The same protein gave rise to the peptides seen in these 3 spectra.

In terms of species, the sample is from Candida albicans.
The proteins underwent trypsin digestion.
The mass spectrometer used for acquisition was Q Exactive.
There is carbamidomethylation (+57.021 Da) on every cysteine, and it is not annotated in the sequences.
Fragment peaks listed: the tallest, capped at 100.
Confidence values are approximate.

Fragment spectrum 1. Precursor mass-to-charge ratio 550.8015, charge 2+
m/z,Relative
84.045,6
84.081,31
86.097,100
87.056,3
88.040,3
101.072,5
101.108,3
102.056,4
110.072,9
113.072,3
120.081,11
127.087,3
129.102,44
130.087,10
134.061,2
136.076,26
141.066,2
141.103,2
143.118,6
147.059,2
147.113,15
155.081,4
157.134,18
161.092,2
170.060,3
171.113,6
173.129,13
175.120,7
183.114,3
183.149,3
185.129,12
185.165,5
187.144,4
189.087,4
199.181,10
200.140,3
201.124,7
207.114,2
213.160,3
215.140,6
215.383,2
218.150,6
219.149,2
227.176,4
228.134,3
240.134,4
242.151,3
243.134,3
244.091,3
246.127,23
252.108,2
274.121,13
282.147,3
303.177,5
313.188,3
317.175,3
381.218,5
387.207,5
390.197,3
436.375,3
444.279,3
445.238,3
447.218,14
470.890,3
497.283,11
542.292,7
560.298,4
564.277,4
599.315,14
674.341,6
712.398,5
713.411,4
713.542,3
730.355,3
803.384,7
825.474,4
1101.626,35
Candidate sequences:
- ALIENIGGDAK | very high, 99%
Peaks accounted for:
84.045	imm. E-H2O
84.081	imm. K-NH3
86.097	imm. L/I
87.056	imm. N
88.040	imm. D
101.108	imm. K
102.056	imm. E
129.102	y1-H2O
130.087	y1-NH3
147.113	y1
157.134	a2
185.129	b2
200.140	y2-H2O
201.124	y2-NH3
218.150	y2
228.134	IGG internal
244.091	GDA internal
390.197	y4
447.218	y5
542.292	prec-NH3(2+)
560.298	y6
674.341	y7
803.384	y8

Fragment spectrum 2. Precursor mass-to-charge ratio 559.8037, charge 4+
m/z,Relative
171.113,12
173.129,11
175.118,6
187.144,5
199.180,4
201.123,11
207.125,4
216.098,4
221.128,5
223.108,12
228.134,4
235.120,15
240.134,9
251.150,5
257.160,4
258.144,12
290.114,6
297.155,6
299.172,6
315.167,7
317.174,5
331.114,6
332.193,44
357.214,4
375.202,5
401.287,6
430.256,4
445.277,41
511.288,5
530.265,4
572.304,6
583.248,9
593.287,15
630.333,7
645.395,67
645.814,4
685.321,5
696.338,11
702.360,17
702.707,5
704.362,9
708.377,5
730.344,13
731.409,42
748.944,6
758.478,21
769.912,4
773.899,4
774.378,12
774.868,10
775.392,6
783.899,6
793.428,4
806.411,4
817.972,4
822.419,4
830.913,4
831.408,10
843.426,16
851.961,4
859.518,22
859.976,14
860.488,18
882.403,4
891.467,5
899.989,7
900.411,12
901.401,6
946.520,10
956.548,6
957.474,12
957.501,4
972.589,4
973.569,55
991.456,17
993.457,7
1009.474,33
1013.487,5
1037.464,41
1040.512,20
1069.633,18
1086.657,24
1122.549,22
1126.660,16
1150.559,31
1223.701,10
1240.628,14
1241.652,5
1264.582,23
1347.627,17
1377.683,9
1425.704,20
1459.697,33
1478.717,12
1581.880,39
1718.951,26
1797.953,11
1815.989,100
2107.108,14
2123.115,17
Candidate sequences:
- LGSYPHMNLHINTISIIGQK | very high, 99%
Peaks accounted for:
171.113	b2
173.129	IS-CO internal
201.123	IS internal
207.125	PH-CO internal
216.098	NT internal
228.134	NL internal
235.120	PH internal
240.134	b3-H2O
251.150	LH internal
257.160	y2-H2O
258.144	b3
299.172	IGQ internal
315.167	y3-NH3
332.193	y3
445.277	y4
593.287	PHMNL internal
645.395	y6
708.377	y19(3+)
730.344	PHMNLH internal
758.478	y7
830.913	b15-H2O(2+)
831.408	b15-NH3(2+)
859.518	y8
859.976	y15(2+)
882.403	b8-H2O
899.989	y16-NH3(2+)
900.411	b8
956.548	y9-NH3
973.569	y9
1013.487	b9
1069.633	y10-NH3
1086.657	y10
1122.549	a10
1150.559	b10
1223.701	y11
1377.683	b12
1478.717	b13
1581.880	y14
1718.951	y15
1797.953	y16-H2O
1815.989	y16
2123.115	y19

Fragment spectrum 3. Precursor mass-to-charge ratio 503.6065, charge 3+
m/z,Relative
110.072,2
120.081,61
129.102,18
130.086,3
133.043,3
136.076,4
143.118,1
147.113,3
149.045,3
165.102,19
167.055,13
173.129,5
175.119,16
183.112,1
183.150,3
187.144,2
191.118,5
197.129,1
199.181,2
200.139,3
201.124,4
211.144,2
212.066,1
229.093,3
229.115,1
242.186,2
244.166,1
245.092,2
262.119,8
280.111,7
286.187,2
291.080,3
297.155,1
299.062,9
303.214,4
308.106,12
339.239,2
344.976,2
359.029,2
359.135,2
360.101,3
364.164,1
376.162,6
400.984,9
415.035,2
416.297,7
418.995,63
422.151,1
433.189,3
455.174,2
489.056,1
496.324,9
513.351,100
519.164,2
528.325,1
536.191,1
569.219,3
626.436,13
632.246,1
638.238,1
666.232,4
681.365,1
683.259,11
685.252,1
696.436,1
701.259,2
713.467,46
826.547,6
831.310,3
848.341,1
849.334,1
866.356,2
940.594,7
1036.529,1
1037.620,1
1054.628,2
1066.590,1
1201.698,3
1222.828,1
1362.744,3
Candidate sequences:
- FCFNNLSIPLKR | very high, 99%
Peaks accounted for:
120.081	imm. F
133.043	imm. C(cam)
173.129	LS-CO internal
175.119	y1
183.112	LS-H2O internal
183.150	IP-CO internal
200.139	y3-NH3(2+)
201.124	LS internal
211.144	IP internal
229.093	NN internal
242.186	LK internal
262.119	FN internal
280.111	a2
286.187	y2-NH3
303.214	y2
308.106	b2
339.239	PLK internal
376.162	FNN internal
416.297	y3
422.151	CFN internal
455.174	b3
496.324	y4-NH3
513.351	y4
536.191	CFNN internal
569.219	b4
626.436	y5
666.232	b5-NH3
681.365	y11(2+)
683.259	b5
696.436	y6-NH3
713.467	y6
826.547	y7
866.356	b7-NH3
940.594	y8
1037.620	y9-NH3
1054.628	y9
1201.698	y10

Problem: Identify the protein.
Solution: MoaB/Mog domain-containing protein (CAALFM_C603820CA, Q5A8J1).

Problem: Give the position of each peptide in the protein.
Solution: FCFNNLSIPLKR (56-67), LGSYPHMNLHINTISIIGQK (263-282), ALIENIGGDAK (294-304).

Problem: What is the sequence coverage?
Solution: Of 316 residues, they cover 43 (14%).